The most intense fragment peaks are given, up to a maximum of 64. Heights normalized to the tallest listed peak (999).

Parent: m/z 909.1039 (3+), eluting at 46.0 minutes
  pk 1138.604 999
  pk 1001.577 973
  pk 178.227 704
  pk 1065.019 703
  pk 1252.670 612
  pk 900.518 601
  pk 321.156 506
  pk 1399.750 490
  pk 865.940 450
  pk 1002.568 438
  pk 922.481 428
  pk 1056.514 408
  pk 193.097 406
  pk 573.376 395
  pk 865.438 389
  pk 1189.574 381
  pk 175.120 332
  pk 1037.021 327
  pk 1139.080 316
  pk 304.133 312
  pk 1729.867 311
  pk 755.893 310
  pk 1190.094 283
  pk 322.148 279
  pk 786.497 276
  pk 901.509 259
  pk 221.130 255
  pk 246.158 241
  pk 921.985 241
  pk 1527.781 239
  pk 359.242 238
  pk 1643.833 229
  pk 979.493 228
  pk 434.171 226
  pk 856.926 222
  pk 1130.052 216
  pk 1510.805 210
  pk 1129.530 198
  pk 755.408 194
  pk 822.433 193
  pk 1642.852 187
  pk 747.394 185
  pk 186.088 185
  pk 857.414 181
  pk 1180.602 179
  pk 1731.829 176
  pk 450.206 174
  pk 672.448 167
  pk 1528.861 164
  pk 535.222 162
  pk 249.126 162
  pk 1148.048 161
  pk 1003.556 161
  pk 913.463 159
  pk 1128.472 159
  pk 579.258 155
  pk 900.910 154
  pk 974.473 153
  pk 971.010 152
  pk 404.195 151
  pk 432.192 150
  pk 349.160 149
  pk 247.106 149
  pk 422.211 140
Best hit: GAGYTFGNDISDQFNHTNNVTLIAR
Certainty: almost certain, 99%
Modifications: none; Elemental formula: C118H177N35O40; Share of listed intensity explained: 57%; Cleavages seen: 18 of 24; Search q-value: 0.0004; Protein match: Uncharacterized protein (I4F81_003711, A0ACC3BUI7); Protein positions: 273-297; Observed mass: 2724.290 Da
Interpreted peaks:
175.120: y1
186.088: b3
221.130: internal TF-CO
246.158: y2
249.126: internal TF
359.242: y3
432.192: b5-H2O
434.171: internal FGND
450.206: b5
573.376: y5
579.258: b6-H2O
672.448: y6
755.408: y13-H2O++
755.893: y13-NH3++
786.497: y7
856.926: y15-NH3++
865.438: y15++
865.940: y15++ M+1
900.518: y8
913.463: y16-NH3++
921.985: y16++
922.481: y16++ M+1
979.493: y17++
1001.577: y9
1056.514: y19-NH3++
1065.019: y19++
1129.530: y20-H2O++
1130.052: y20-NH3++
1252.670: y11
1399.750: y12
1510.805: y13-NH3
1527.781: y13
1642.852: y14
1729.867: y15

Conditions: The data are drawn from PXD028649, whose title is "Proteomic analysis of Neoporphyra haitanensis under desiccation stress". Taxonomy: Pyropia haitanensis. Experimental condition: material: thalli; treatment: desiccation to 5% relative water content. Proteins were proteolysed with trypsin. Recorded with HCD fragmentation (instrument: Orbitrap Fusion Lumos).